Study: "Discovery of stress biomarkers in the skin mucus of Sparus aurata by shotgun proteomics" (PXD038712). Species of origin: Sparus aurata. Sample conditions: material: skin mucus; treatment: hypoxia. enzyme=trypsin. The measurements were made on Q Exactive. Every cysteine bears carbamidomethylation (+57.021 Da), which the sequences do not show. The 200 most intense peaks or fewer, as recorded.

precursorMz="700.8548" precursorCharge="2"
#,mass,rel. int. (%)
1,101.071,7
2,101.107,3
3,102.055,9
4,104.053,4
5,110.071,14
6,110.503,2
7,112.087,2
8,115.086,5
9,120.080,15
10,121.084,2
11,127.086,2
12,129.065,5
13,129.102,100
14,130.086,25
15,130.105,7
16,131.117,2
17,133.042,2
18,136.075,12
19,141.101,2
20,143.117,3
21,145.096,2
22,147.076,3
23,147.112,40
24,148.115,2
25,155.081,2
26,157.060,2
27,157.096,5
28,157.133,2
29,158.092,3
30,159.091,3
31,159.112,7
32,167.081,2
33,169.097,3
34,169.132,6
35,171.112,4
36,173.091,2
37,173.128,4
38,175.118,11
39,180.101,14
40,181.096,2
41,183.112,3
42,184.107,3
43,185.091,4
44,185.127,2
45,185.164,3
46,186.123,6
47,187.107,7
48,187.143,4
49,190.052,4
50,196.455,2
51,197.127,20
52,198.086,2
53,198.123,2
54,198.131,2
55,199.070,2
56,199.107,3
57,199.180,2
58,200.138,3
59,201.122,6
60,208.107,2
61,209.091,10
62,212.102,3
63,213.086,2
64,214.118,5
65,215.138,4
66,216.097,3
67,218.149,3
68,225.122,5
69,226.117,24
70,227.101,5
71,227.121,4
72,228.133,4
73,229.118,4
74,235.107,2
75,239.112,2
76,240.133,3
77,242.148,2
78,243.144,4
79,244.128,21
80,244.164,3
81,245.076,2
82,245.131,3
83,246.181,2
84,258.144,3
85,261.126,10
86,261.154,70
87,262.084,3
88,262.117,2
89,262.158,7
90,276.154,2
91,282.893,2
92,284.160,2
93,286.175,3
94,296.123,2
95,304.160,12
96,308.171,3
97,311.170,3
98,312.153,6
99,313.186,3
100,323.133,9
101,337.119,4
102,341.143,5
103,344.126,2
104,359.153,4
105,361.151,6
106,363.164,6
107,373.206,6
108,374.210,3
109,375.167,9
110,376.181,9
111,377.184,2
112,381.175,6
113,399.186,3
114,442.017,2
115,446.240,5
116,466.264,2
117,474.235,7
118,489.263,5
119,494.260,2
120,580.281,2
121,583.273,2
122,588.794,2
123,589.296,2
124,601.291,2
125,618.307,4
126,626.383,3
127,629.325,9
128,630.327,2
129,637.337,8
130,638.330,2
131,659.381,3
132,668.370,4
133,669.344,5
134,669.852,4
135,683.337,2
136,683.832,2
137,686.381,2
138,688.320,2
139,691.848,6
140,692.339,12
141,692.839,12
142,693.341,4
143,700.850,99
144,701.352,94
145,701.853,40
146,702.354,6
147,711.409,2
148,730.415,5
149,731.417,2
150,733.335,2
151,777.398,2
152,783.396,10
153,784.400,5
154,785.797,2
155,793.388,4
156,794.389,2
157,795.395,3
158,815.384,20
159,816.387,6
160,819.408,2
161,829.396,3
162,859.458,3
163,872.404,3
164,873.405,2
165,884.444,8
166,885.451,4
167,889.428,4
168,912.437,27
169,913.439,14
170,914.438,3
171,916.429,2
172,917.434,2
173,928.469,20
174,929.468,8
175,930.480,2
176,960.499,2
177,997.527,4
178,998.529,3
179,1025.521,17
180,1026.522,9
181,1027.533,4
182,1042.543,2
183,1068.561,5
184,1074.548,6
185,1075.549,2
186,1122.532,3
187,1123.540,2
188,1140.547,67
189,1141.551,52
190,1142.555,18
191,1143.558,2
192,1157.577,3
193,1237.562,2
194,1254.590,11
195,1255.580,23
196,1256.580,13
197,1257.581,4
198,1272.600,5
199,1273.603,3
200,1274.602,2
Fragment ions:
Imm-Q 101.071
Imm-K 101.107
Imm-E 102.055
Imm-R-NH3 112.087
y1-H2O 129.102
y1-NH3 130.086
y1-H2O isotope 130.105
y1 147.112
y1 isotope 148.115
a2 197.127
a2 isotope 198.131
b2 225.122
y2-H2O 243.144
y2-NH3 244.128
y2-NH3 isotope 245.131
y2 261.154
y2 isotope 262.158
a3 284.160
b3 312.153
y3-NH3 359.153
y3 376.181
y3 isotope 377.184
b4-H2O 381.175
b4 399.186
y4 489.263
b5-H2O 494.260
y10-NH3++ 580.281
y10++ 588.794
y10++ isotope 589.296
y5 618.307
b6 668.370
parent-H2O++ 691.848
parent-NH3++ 692.339
parent-NH3++ isotope 692.839
parent-NH3++ 2nd isotope 693.341
parent++ 700.850
parent++ isotope 701.352
parent++ 2nd isotope 701.853
parent++ 3rd isotope 702.354
y6 733.335
b7 783.396
b7 isotope 784.400
y7-NH3 872.404
y7-NH3 isotope 873.405
a8 884.444
a8 isotope 885.451
y7 889.428
b8 912.437
b8 isotope 913.439
b8 2nd isotope 914.438
a9 997.527
a9 isotope 998.529
b9 1025.521
b9 isotope 1026.522
b9 2nd isotope 1027.533
b10-H2O 1122.532
b10-H2O isotope 1123.540
b10 1140.547
b10 isotope 1141.551
b10 2nd isotope 1142.555
b10 3rd isotope 1143.558
b11-NH3 1237.562
b11 1254.590
Likeliest peptide: [Gln->pyro-Glu]-QISSLRDELDNK
Reliability: very strong, 99%
Molecular formula: C58H97N17O23
Error: +0.5 ppm
Explained intensity: 61%
Bond coverage: 10 of 11
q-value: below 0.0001
Protein's organism: Sparus aurata
Precursor neutral mass: 1399.695 Da